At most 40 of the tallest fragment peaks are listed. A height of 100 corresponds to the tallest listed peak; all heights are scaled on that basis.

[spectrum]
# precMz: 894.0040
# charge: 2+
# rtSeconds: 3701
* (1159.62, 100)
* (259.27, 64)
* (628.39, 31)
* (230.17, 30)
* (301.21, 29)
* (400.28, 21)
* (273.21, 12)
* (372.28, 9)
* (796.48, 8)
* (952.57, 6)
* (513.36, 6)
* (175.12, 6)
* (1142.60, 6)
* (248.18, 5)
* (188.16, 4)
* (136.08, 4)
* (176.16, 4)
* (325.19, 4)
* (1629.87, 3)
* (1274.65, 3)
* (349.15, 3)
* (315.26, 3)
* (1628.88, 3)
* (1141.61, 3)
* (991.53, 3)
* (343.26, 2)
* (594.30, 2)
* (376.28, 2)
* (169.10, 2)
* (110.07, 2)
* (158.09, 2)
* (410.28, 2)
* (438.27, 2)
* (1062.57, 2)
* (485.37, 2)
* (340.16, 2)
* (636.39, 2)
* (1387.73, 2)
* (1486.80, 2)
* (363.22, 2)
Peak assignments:
immonium Y: 136.08
y1-NH3: 158.09
PA internal: 169.10
y1: 175.12
cleaved tag: 230.17
a1: 273.21
b1: 301.21
PAVG internal: 325.19
QGY internal: 349.15
a2: 372.28
b2: 400.28
PAVGL internal: 438.27
a3: 485.37
b3: 513.36
y5: 594.30
b4: 628.39
b6: 796.48
b8: 952.57
y9: 991.53
y10: 1062.57
y11-NH3: 1142.60
y11: 1159.62
y12: 1274.65
y13: 1387.73
y14: 1486.80
Best match: (+229.16)-AVIDPAVGLQGYQAR (prob. 99%)
PTMs: a TMT 6/10/11-plex tag on the N-terminus; Precursor error: -0.3 ppm; Share of listed intensity explained: 74%; Backbone bonds with an ion: 9 of 14; Protein match: Succinate--CoA ligase [ADP-forming] subunit beta (sucC, P80886); Residues: 147-161; Organism: Bacillus subtilis; Observed mass: 1785.993 Da

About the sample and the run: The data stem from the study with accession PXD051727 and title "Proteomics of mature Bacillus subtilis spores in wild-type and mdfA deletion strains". Sample origin: Bacillus subtilis PY79. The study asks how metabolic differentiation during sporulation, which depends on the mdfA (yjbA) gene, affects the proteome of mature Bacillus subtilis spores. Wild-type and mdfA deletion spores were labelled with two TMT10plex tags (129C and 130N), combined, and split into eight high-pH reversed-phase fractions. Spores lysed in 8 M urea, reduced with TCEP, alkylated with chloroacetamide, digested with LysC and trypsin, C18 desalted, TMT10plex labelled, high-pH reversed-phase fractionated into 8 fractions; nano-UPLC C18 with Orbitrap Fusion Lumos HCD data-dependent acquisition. Recorded for this sample: strain: PY79; material: mature spores; extract: high pH reversed-phase peptide fraction; fraction: 4. Digestion enzyme: trypsin.